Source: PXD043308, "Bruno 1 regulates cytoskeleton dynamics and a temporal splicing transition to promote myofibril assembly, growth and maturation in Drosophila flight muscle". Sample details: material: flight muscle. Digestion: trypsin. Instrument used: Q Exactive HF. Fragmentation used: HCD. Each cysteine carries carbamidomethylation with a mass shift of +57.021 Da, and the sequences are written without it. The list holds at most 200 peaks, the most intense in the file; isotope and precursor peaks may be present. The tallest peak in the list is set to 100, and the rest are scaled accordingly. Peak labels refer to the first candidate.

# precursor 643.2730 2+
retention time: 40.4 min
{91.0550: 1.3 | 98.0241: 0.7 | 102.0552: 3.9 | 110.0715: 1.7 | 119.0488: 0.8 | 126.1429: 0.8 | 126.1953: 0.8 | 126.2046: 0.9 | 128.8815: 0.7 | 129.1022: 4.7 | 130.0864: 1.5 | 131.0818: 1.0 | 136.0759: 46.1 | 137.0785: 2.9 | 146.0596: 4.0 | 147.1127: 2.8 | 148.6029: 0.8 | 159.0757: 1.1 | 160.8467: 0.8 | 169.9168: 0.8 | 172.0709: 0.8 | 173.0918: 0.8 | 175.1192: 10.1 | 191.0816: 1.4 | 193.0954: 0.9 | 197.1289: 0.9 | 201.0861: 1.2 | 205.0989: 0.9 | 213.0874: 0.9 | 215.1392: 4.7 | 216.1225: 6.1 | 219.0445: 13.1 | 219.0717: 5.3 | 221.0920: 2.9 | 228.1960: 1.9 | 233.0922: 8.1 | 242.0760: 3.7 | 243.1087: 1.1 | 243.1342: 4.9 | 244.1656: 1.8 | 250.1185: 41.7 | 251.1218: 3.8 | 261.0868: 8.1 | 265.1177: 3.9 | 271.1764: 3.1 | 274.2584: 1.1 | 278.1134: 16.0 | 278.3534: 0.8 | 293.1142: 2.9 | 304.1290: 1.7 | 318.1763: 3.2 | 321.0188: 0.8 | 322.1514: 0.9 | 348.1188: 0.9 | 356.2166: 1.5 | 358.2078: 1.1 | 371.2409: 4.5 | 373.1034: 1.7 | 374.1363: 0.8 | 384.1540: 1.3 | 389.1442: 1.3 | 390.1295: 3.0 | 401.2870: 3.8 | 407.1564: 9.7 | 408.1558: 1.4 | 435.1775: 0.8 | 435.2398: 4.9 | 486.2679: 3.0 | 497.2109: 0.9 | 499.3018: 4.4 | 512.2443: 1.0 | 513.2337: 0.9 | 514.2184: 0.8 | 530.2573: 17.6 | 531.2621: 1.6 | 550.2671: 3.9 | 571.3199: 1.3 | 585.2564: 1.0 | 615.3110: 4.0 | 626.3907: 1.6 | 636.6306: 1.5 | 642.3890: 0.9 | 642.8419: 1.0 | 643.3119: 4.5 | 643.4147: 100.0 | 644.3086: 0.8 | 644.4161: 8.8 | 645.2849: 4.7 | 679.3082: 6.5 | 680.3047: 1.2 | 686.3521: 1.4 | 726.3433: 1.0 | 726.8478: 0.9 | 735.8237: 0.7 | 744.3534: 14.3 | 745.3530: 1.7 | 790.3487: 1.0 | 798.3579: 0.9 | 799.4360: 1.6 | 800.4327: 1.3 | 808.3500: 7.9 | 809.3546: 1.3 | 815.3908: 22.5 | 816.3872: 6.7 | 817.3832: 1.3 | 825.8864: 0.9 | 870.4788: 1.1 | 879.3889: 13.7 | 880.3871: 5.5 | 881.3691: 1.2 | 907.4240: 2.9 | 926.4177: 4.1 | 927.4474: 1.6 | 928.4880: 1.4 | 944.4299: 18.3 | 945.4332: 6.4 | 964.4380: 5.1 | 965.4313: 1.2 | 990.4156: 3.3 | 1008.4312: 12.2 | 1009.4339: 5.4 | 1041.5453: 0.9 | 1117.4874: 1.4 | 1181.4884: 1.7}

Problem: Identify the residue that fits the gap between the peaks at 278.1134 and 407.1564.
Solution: Here the gap is 129.0430, a match for glutamate (E) with its residue mass of 129.0426.

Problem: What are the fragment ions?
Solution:
- 136.0759: imm(Y)
- 250.1185: a2
- 815.3908: y7-CH4SO
- 944.4299: y8-CH4SO
- 278.1134: b2
- 744.3534: y6-CH4SO
- 879.3889: y7
- 1008.4312: y8
- 175.1192: y1
- 407.1564: b3
- 261.0868: b2-NH3
- 808.3500: y6
- 816.3872: y7-CH4SO M+1
- 679.3082: y5
- 945.4332: y8-CH4SO M+1
- 880.3871: y7 M+1
- 1009.4339: y8 M+1
- 435.2398: y3
- 371.2409: y3-CH4SO
- 615.3110: y5-CH4SO
- 265.1177: internal YE-CO
- 102.0552: imm(E)
- 550.2671: y4
- 251.1218: a2 M+1
- 990.4156: y8-H2O
- 486.2679: y4-CH4SO
- 390.1295: b3-NH3
- 293.1142: internal YE
- 137.0785: imm(Y) M+1
- 745.3530: y6-CH4SO M+1
- 408.1558: b3 M+1
- 389.1442: b3-H2O
- 817.3832: y7-CH4SO M+2
- 809.3546: y6 M+1
- 201.0861: internal EA
- 322.1514: y2
- 173.0918: internal EA-CO

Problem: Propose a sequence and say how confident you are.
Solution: {"NYEAEEDLM(ox)R": 0.99}
Likely interfering peptide: IENGALDNVNPK, 2+, precursor 642.33. Ions: y1 147.1127, b2 243.1342, y2 244.1656, y3 358.2078, y5 571.3199, y6 686.3521, y7 799.4360